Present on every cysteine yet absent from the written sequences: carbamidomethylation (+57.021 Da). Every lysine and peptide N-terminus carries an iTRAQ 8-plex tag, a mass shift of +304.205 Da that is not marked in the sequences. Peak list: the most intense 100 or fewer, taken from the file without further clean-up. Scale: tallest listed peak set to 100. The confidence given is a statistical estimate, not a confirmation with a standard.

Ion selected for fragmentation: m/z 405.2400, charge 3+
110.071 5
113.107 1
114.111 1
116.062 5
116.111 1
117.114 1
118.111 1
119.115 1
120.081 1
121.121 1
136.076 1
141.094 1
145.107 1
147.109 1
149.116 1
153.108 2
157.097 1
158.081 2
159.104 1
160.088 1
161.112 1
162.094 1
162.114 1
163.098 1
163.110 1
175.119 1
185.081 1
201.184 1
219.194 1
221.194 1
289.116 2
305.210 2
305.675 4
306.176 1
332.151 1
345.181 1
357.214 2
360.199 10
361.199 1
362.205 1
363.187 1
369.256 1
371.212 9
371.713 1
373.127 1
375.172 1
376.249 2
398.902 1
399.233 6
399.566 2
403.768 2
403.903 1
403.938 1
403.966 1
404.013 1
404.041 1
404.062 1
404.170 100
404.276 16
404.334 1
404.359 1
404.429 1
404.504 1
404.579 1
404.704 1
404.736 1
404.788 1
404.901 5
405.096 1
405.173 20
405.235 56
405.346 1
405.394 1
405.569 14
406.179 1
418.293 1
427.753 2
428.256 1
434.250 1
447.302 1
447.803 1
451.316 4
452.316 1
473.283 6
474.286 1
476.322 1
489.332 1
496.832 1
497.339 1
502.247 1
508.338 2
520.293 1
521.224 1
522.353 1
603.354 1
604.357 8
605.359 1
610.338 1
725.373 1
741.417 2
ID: ALDHLGGAR (prob. 90%)
Modifications: only the fixed ones | Formula: C45[13C]7H88N17[15N]O15 | Mass error: +8.2 ppm | Matched intensity: 42% | Cleavages seen: 6 of 8 | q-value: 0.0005 | Protein: Major facilitator superfamily (MFS) profile domain-containing protein (PHATRDRAFT_48386, B7G6Y5) | Residues: 86-94 | Taxon: Phaeodactylum tricornutum | Observed mass: 1212.698 Da
Labelled peaks: 175.119 [y1]; 360.199 [y4]; 473.283 [y5]; 610.338 [y6]; 305.675 [y6++]; 725.373 [y7]; 363.187 [y7++]; 376.249 [b1]; 489.332 [b2]; 604.357 [b3]; 741.417 [b4]; 371.212 [b4++]; 427.753 [b5++]; 520.293 [b8++]; 362.205 [b4-H2O++]; 399.233 [precursor-H2O+++]; 405.235 [precursor+++]; 110.071 [immonium H]; 305.210 [intact tag]; 113.107 [tag reporter]; 114.111 [tag reporter]; 116.111 [tag reporter]; 117.114 [tag reporter]; 118.111 [tag reporter]; 119.115 [tag reporter]; 121.121 [tag reporter]; 306.176 [y6++ isotope]; 361.199 [y4 isotope]; 371.713 [b4++ isotope]; 399.566 [precursor-H2O+++ isotope]; 405.569 [precursor+++ isotope]; 428.256 [b5++ isotope]; 474.286 [y5 isotope]; 605.359 [b3 isotope]

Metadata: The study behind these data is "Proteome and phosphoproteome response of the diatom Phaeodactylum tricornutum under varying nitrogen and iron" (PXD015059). Derived from Phaeodactylum tricornutum. Experimental condition: material: cells. Proteins were cut into peptides with trypsin. Analysis was carried out on LTQ Orbitrap Velos.